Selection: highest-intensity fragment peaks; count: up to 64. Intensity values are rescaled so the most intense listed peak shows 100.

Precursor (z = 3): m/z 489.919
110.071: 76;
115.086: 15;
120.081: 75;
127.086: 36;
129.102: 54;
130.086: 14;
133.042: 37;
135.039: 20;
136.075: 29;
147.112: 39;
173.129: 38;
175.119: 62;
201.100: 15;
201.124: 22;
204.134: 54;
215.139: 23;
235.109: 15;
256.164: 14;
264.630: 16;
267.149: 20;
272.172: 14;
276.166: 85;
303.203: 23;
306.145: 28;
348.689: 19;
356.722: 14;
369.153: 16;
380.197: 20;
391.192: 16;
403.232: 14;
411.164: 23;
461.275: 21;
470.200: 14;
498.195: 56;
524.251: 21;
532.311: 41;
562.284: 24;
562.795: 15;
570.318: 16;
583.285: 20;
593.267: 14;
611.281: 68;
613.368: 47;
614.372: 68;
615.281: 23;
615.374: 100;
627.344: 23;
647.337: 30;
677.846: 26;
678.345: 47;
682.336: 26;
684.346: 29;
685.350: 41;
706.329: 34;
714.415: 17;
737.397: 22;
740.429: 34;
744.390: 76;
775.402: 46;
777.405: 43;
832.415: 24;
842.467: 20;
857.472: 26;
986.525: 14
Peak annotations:
y1 +K 147.11
y2 +G 204.13
y3 +V 303.20
y5 +GT 461.28
y6 +A 532.31
y7 +D 647.34
y8 +P 744.39
y9 +L 857.47
y10 +E 986.53
y11++ +H 562.28
y14++ +SGS 677.85
b2 +LS 201.12
b6 611.28
b6++ 306.15
b12++ 583.29
y1-H2O 129.10
y1-NH3 130.09
b6-H2O 593.27
a2 173.13
SGSH internal 369.15
HEL internal 380.20
GSHE internal 411.16
imm. H 110.07
Interpretation: LSGSHELPDAGTVGK (near certain)
Modifications: none
Chemical formula: C62H102N18O23
Theoretical neutral mass: 1466.7365 Da
Explained intensity: 37%
Source protein: Cyclin-dependent kinase 2 homolog (TGME49_304970, A0A125YUD2)
Observed mass: 1466.735 Da

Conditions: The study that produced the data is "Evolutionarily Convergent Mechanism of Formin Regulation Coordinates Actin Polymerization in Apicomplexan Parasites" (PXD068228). Material from Toxoplasma gondii ME49 was analysed. Sample conditions: strain: ME49; extract: in-gel tryptic digest. The proteins were cleaved with trypsin. Note that the instrument was Orbitrap Eclipse.